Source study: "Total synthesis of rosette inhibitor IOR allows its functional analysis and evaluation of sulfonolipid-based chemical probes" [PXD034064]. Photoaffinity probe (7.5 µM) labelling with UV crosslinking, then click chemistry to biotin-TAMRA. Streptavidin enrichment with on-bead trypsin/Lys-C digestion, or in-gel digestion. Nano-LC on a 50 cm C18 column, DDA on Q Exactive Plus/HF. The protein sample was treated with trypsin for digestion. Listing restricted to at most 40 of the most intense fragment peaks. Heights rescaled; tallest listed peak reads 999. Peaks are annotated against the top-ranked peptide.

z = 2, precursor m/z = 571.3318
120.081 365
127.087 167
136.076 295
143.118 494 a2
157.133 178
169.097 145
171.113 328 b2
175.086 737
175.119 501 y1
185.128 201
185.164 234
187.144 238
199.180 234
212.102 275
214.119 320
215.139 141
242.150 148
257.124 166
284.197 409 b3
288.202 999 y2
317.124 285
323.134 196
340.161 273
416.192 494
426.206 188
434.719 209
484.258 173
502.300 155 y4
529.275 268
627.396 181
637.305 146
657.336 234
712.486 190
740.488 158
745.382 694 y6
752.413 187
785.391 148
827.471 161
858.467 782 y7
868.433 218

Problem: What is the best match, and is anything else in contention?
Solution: GLILNEVDLR
Estimated probability: 99%

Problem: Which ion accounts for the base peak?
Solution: The peak at m/z 288.202 belongs to y2, i.e. the last 2 residues (LR), charge 1+.

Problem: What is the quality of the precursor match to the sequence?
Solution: A theoretical m/z of 571.3324 puts the error at -1.1 ppm.

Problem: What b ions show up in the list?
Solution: b2 and b3.

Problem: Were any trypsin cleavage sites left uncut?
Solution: No missed cleavages.